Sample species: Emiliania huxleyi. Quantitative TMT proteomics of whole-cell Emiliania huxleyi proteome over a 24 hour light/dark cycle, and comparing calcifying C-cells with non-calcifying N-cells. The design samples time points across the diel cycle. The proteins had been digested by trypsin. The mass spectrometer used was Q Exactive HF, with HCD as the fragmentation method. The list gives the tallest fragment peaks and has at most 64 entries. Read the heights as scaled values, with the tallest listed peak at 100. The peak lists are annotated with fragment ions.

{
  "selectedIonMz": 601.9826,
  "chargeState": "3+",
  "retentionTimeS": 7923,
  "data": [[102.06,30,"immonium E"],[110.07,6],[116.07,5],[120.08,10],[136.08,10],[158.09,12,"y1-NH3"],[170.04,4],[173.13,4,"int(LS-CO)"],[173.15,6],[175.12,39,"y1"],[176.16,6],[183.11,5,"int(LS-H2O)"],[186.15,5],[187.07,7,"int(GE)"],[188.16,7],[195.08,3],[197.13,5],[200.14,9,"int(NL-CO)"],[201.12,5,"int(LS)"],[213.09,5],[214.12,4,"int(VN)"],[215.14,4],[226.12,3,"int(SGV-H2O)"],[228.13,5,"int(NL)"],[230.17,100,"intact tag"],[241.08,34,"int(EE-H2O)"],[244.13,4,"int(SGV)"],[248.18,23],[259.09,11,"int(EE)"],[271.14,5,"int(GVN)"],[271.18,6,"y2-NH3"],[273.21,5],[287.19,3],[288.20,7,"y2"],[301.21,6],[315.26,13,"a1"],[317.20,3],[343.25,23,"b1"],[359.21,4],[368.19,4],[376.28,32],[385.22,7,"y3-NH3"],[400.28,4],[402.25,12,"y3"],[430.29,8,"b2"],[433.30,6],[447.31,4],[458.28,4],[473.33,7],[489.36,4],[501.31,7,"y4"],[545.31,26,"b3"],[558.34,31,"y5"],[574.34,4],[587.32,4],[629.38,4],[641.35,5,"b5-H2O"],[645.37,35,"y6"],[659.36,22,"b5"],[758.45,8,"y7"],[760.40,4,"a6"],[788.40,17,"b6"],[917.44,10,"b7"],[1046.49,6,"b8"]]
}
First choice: (tmt)-ISDGGEEELSGVNLR
P(correct): 99%
Lower-ranked matches: none
Formula: C72[13C]4H127N20[15N]O29 | Theoretical neutral mass: 1802.9213 Da | Mass error: +2.6 ppm | Cleavages seen: 13 of 14 | Protein: Stage V sporulation protein S (EMIHUDRAFT_370690, R1BYH0) | Location: 105-119 | Neutral mass: 1802.926 Da